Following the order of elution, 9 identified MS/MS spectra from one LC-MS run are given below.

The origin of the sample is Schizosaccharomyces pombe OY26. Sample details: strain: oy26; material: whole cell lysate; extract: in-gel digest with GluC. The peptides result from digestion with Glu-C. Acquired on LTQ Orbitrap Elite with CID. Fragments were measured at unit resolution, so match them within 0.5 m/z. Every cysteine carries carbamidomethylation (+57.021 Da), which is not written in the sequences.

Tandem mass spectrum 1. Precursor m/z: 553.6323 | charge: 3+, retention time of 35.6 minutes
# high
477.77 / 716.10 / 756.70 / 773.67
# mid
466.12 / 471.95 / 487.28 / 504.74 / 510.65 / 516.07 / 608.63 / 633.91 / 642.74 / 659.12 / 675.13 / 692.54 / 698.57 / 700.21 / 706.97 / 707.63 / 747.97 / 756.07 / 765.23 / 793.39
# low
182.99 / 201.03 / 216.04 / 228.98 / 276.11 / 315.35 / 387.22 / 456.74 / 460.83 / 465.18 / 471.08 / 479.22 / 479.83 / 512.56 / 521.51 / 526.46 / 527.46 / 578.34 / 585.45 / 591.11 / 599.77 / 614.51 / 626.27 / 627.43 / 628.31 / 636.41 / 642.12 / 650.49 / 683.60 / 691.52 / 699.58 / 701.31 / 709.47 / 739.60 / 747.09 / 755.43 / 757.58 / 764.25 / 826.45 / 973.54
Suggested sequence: LDNTNKSINRVQKE (0.99)
Precursor mass error: +0.2 ppm
Matched peaks:
a3: 315.35
y12^3: 477.77
y8^2: 487.28
y13^3: 516.07
y10^2: 608.63
y11^2: 659.12
b12^2: 692.54
y12-H2O^2: 706.97
y12^2: 716.10
b13^2: 756.70
y6 or y13^2: 773.67

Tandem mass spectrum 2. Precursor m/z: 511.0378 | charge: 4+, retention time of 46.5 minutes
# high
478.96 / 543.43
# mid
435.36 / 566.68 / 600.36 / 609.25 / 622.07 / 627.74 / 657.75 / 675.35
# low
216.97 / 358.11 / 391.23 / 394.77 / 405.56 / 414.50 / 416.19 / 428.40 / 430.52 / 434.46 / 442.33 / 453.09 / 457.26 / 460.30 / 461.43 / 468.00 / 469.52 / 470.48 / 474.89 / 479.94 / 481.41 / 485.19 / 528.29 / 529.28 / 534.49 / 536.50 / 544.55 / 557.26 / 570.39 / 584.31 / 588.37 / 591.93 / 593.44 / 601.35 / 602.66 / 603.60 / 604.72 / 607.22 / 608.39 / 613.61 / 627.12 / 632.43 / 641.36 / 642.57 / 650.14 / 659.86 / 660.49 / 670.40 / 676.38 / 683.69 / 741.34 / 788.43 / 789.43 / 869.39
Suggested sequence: SEKALAKAGNDPAISKKLAE (0.99)
Precursor mass error: +0.3 ppm
Matched peaks:
b2: 216.97
b4: 416.19
y4: 460.30
y9^2: 478.96
b5: 529.28
b11^2: 543.43
y17^3: 566.68
y5: 588.37
b6: 600.36
b6+i: 601.35
y18^3: 609.25
y12^2: 622.07
b13^2: 627.74
b19^3: 632.43
y13^2: 657.75
y6: 675.35
y6+i: 676.38
y7: 788.43
y7+i: 789.43

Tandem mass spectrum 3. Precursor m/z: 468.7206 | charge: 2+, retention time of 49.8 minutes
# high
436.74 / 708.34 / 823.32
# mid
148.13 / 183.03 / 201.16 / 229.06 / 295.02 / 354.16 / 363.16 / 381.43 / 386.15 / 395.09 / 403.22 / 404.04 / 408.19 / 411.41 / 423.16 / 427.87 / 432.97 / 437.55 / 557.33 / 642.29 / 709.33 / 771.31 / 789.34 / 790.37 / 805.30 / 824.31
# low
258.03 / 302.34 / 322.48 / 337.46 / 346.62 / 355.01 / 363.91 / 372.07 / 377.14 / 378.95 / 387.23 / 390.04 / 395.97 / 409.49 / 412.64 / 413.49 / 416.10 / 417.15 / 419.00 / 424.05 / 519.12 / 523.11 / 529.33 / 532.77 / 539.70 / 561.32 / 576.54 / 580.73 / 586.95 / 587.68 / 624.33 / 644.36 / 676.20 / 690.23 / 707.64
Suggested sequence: IDGKDLM(ox)E (0.99)
Precursor mass error: -0.4 ppm
Matched peaks:
y1: 148.13
a2: 201.16
b2: 229.06
a3: 258.03
y2: 295.02
y3-H2O: 390.04
y3: 408.19
y4: 523.11
b5: 529.33
b6-H2O: 624.33
b6: 642.29
y6-H2O: 690.23
y6: 708.34
y6+i: 709.33
b7-H2O: 771.31
b7: 789.34
b7+i: 790.37
y7-H2O: 805.30
y7: 823.32
y7+i: 824.31

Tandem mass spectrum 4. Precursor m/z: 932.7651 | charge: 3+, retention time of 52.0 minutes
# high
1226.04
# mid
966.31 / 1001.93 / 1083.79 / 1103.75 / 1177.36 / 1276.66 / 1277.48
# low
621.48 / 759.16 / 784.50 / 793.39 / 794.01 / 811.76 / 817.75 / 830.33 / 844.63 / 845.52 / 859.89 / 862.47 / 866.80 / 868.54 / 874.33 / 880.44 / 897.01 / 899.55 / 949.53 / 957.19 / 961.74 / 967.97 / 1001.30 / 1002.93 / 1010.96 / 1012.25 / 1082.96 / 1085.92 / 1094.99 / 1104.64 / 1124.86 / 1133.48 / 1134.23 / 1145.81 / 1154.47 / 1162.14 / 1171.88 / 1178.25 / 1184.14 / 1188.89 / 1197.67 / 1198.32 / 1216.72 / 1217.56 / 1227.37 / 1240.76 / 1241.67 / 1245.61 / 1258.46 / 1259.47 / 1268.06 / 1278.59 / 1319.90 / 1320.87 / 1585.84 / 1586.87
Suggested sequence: ASSTPSTYATPSRPTAQKSETSEGEPE (0.90)
Precursor mass error: +0.0 ppm
Matched peaks:
y23^3: 817.75
y18^2: 966.31
y19^2: 1001.93
y20^2: 1082.96
y22^2: 1177.36
y23-H2O^2: 1216.72
y23^2: 1226.04
y25^2: 1319.90

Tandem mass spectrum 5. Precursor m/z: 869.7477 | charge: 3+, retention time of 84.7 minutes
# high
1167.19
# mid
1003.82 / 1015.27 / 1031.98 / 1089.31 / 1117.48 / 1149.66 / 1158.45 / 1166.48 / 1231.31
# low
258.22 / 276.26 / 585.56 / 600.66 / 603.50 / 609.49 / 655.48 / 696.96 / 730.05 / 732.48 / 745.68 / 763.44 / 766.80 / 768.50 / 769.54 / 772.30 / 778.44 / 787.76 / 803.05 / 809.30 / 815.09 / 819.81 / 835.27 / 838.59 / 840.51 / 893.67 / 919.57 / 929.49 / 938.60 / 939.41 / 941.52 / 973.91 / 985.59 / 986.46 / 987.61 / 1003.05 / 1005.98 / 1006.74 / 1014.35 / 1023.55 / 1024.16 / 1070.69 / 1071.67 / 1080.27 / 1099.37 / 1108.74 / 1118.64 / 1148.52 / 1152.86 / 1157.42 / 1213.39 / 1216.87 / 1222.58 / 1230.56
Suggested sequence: LFTSIGNAAQNVSTAEDREGNGVQE (0.90)
Precursor mass error: +0.2 ppm
Matched peaks:
y2-H2O: 258.22
y2: 276.26
y7: 732.48
b19^2: 1003.05
b10 or y9: 1003.82
b20^2: 1031.98
b11 or b22^2: 1117.48
b23^2: 1166.48

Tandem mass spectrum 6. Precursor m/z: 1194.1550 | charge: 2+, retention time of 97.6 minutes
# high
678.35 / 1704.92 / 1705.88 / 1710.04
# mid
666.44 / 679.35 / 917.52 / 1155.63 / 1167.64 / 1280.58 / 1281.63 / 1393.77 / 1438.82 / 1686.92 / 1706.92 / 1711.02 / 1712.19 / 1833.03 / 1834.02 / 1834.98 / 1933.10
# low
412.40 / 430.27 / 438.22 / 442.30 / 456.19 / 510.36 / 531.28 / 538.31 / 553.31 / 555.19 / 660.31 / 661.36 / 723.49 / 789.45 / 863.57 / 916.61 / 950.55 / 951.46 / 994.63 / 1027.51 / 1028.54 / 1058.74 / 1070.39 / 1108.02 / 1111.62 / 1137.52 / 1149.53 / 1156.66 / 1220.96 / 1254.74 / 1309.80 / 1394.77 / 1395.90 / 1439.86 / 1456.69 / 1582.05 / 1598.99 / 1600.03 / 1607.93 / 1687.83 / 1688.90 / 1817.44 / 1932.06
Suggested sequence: SAIALVKPTILLGCSGQPGKFTE (0.99)
Precursor mass error: +1.0 ppm
Matched peaks:
b5-H2O: 438.22
y6-H2O: 660.31
b7-NH3: 666.44
y6: 678.35
y6+i: 679.35
y7-NH3: 789.45
y9: 950.55
y9+i: 951.46
b10: 994.63
y20^2: 1058.74
y11-H2O: 1149.53
y11: 1167.64
b12: 1220.96
y12: 1280.58
y12+i: 1281.63
y13: 1393.77
y13+i: 1394.77
b16: 1582.05
y15: 1607.93
y16-H2O: 1686.92
y16: 1704.92
y16+i: 1705.88
b17: 1710.04
b17+i: 1711.02
y17: 1833.03
y17+i: 1834.02
y18: 1932.06
y18+i: 1933.10

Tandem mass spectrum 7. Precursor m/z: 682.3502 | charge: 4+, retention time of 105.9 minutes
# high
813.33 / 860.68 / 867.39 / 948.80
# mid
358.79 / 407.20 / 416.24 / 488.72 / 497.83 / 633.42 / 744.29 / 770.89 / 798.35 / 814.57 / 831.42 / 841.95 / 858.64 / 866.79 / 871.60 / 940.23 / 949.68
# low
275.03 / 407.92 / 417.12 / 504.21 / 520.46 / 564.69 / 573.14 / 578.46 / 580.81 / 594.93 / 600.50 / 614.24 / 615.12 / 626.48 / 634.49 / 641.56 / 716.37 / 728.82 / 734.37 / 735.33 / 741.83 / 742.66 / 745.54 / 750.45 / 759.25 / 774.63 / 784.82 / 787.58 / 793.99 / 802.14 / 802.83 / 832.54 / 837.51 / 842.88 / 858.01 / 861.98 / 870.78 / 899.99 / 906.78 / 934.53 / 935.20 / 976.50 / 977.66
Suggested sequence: ANFQQAVKKLVNDFEYPTESLRE (0.99)
Precursor mass error: +0.2 ppm
Matched peaks:
y7^2: 416.24
y8^2: 497.83
y4: 504.21
y15^3 or b11^2: 614.24
y5: 633.42
y5+i: 634.49
y6-H2O: 716.37
y6: 734.37
b7: 759.25
b20^3: 770.89
y7-H2O: 813.33
y7: 831.42
y7+i: 832.54
b22^3: 860.68
b15^2: 867.39
b16^2: 948.80
y8-H2O: 976.50
y8-H2O+i: 977.66

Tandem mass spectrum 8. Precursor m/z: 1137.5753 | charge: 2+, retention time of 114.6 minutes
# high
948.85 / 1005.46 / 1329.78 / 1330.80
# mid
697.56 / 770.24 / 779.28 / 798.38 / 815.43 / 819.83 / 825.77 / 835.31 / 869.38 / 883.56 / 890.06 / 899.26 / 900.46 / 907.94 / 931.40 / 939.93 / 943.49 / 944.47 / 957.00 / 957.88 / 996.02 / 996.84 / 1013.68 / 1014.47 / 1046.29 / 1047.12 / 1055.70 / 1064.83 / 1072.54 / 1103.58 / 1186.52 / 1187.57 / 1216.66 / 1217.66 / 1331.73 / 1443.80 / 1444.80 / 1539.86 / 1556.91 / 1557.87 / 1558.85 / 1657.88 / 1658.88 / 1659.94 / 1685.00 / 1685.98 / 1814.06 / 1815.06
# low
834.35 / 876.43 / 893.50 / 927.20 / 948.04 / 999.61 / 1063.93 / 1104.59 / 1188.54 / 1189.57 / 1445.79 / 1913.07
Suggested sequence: GTVGDQTRQCLLNLQEVLTE (0.99)
Precursor mass error: +1.7 ppm
Matched peaks:
b8-NH3: 798.38
b8: 815.43
b9: 943.49
b9+i: 944.47
b10: 1103.58
b10+i: 1104.59
b11: 1216.66
b11+i: 1217.66
b12: 1329.78
b12+i: 1330.80
y11: 1331.73
b13: 1443.80
b13+i: 1444.80
b14-NH3: 1539.86
b14: 1556.91
b14+i: 1557.87
b15: 1685.00
b15+i: 1685.98
b16: 1814.06
b16+i: 1815.06
b17: 1913.07

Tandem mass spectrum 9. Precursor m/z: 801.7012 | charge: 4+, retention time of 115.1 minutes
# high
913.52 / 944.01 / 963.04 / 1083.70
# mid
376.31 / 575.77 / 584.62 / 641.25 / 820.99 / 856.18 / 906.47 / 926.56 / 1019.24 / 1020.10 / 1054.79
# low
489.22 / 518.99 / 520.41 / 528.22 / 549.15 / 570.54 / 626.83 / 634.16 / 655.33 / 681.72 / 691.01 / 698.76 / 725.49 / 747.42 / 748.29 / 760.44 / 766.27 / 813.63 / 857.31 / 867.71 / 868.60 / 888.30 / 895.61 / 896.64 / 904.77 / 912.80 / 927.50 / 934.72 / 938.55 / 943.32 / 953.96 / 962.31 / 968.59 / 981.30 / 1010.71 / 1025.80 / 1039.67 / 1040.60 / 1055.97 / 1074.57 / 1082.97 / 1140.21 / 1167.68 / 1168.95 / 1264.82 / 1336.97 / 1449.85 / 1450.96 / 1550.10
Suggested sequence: LGTIKGQDLIGALVNAPLSVHKQVYVLPME (0.90)
Precursor mass error: -1.0 ppm
Matched peaks:
y3: 376.31
y4: 489.22
b10^2: 520.41
b6: 570.54
b12^2: 584.62
b13^2: 641.25
b15^2: 747.42
b8: 813.63
y15^2: 856.18
b18^2: 888.30
b9: 926.56
b9+i: 927.50
b27^3: 944.01
y17^2: 962.31
b20^2: 981.30
y18^2: 1019.24
b10: 1039.67
b10+i: 1040.60
y19^2: 1054.79
b12: 1167.68